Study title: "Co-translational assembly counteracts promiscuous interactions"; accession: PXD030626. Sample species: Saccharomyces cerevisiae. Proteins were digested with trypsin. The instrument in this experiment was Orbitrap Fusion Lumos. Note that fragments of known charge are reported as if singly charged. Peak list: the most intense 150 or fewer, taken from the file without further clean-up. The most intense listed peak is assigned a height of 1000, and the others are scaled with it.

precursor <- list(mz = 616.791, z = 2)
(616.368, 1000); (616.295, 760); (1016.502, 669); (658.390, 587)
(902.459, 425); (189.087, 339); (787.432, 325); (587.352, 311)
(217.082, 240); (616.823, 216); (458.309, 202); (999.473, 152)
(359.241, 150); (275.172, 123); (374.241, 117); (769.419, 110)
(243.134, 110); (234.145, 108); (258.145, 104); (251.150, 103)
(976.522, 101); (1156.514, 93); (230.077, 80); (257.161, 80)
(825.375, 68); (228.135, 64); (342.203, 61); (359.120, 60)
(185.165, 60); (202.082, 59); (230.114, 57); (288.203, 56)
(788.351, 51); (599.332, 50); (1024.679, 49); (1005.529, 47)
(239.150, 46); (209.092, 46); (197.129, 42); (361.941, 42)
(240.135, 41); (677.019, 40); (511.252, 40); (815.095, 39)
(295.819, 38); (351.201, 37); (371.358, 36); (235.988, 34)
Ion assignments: y2 = 288.203 | y3 = 359.241 | y4 = 458.309 | y5 = 587.352 | y6 = 658.390 | y7 = 787.432 | y8 = 902.459 | y9 = 1016.502 | b2 = 217.082 | y7-H2O = 769.419 | y9-NH3 = 999.473 | a2 = 189.087 | int. ND-CO = 202.082 | int. ND = 230.077 | int. END = 359.120
Call: SENDEAEVALR
Conf.: secure
Explained intensity: 49% | Backbone bonds with an ion: 8 of 10 | Protein: E3 ubiquitin-protein ligase linker protein MMS1 (MMS1, Q06211) | Residues: 1259-1269 | Precursor neutral mass: 1231.567 Da